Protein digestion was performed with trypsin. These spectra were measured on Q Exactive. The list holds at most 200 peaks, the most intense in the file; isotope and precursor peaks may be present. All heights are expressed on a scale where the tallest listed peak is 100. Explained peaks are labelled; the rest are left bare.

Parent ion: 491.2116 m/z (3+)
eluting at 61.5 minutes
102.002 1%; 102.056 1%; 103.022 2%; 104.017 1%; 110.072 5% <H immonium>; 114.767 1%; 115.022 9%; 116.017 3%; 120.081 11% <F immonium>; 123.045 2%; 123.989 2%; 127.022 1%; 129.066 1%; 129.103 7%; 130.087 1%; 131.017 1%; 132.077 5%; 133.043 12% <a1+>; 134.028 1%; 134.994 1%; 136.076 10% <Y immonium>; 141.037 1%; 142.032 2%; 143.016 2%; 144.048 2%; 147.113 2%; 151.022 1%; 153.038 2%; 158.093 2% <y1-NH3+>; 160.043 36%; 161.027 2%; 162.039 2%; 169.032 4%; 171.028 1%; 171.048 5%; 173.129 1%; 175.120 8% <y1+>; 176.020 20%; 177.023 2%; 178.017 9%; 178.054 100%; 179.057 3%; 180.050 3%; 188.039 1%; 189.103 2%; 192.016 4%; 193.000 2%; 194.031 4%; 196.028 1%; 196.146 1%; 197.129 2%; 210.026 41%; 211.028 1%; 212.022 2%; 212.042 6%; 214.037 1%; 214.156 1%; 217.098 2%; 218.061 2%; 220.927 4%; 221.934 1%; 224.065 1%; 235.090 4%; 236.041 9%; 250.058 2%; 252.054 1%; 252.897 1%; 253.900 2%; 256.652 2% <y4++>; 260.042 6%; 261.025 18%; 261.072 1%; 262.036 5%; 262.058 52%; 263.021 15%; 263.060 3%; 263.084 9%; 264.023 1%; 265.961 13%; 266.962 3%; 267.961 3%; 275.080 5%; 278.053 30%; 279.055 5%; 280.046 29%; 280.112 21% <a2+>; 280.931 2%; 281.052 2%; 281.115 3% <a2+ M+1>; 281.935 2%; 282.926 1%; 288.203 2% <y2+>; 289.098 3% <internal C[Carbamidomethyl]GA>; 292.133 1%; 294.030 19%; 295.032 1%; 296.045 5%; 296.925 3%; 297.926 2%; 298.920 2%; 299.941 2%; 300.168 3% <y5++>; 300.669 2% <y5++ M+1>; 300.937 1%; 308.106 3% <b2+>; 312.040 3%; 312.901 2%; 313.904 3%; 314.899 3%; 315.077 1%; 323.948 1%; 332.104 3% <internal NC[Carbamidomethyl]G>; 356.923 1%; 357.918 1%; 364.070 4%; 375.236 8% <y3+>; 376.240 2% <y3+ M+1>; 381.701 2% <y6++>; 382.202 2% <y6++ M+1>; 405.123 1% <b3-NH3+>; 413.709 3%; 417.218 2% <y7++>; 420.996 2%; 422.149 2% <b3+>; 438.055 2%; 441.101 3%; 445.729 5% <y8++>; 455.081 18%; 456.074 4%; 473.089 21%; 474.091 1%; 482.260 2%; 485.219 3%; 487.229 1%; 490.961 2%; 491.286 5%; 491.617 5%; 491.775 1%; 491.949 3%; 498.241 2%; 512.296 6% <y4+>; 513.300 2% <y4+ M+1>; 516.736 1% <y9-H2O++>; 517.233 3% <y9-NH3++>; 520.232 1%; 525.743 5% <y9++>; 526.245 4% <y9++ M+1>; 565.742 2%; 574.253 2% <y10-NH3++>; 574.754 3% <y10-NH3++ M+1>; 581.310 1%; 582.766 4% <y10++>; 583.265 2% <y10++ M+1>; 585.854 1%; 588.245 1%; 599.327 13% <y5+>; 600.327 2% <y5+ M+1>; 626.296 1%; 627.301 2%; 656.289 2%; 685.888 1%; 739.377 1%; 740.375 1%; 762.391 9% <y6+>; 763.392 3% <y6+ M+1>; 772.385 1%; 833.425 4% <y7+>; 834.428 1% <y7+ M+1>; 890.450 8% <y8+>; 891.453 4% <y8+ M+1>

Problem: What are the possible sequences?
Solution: C[Carbamidomethyl]FNC[Carbamidomethyl]GAYSHSIR 0.99